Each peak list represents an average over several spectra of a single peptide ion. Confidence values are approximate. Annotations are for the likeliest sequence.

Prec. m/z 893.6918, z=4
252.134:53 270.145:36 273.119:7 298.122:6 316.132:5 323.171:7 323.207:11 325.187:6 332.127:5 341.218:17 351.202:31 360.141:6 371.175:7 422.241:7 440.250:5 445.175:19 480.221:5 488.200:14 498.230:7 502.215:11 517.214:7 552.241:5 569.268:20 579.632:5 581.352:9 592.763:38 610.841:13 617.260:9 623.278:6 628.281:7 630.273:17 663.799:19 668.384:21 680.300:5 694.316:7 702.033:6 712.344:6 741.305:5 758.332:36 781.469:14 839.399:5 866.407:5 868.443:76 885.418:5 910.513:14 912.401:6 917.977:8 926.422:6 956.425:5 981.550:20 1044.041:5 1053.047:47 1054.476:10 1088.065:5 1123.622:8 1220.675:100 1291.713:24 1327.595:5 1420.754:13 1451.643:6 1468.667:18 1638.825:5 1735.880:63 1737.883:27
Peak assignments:
1220.675  y12
868.443  y17++
1735.880  y17
252.134  int. PAT-H2O
758.332  b7
270.145  int. PAT
1291.713  y13
668.384  y6
569.268  int. PAQSNA
981.550  y9
445.175  int. PSME
1468.667  b15
630.273  b6
488.200  int. PMMQ
910.513  y8
781.469  y7
610.841  y12++
1420.754  y14
502.215  b5
1054.476  b10
581.352  y5
917.977  y18++
1123.622  y11
371.175  b4
498.230  int. PAQSN
273.119  int. SNA
702.033  y21+++
360.141  int. PMM
298.122  int. PSM-H2O
1451.643  b15-NH3
926.422  b9
332.127  int. MEA
1088.065  y22++
1044.041  y21-NH3++
1638.825  y16
316.132  int. PSM
741.305  b7-NH3
Candidate peptides:
1) AAPMMQQPAQSNAAAPATVPSMEAPAAAEISGHIVR (almost certain)
Modified residues: none; Molecular formula: C151H247N45O49S3; Share of listed intensity explained: 69%; Cleavages seen: 20 of 35; Organism: Escherichia coli; Residues whose order the peaks leave open: A1-M4, P8-A9, S11-A14, P16-T18, S21-M22, G32-R36

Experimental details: This one is from Escherichia coli. Fragmentation mode: HCD.